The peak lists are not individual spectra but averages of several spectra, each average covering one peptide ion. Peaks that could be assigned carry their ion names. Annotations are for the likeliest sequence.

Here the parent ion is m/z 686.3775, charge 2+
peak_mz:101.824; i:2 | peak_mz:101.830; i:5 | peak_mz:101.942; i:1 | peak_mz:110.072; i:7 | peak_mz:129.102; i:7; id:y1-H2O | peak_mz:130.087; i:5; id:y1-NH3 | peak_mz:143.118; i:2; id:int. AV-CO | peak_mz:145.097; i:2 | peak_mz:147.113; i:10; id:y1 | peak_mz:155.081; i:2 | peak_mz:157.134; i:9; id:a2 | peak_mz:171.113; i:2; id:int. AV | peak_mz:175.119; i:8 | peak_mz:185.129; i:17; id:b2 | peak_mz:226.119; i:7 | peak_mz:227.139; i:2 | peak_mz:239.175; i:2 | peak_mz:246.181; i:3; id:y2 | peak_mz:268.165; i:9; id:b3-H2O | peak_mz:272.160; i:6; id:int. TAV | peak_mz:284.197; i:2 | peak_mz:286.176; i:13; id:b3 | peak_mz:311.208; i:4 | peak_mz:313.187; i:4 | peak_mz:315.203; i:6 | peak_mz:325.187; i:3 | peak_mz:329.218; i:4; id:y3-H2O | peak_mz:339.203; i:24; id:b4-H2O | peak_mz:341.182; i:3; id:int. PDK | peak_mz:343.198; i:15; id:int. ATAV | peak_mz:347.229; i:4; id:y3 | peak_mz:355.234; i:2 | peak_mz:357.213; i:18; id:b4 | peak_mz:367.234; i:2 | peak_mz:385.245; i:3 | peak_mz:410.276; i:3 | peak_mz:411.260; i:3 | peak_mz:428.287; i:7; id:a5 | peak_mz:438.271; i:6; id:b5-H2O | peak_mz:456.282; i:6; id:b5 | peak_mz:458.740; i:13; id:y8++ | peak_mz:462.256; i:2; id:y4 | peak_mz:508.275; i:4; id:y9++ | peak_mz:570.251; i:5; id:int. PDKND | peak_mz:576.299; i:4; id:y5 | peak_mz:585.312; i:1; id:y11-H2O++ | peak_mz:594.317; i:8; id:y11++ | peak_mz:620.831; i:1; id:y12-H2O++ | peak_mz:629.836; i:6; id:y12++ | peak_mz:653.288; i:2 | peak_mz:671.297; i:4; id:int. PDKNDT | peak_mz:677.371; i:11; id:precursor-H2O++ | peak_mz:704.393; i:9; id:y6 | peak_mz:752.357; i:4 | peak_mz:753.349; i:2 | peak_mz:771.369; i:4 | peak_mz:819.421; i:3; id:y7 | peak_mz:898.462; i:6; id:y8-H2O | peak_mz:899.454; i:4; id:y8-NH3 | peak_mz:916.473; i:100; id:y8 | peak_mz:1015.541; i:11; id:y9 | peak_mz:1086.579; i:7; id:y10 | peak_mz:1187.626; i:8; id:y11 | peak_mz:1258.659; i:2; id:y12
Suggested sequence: IATAVPDKNDTVK (99%)
Chemical formula: C59H102N16O21
Theoretical neutral mass: 1370.7405 Da
Cleavages seen: 12 of 12
Species: Escherichia coli

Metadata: The specimen is from Escherichia coli. Fragmentation = HCD.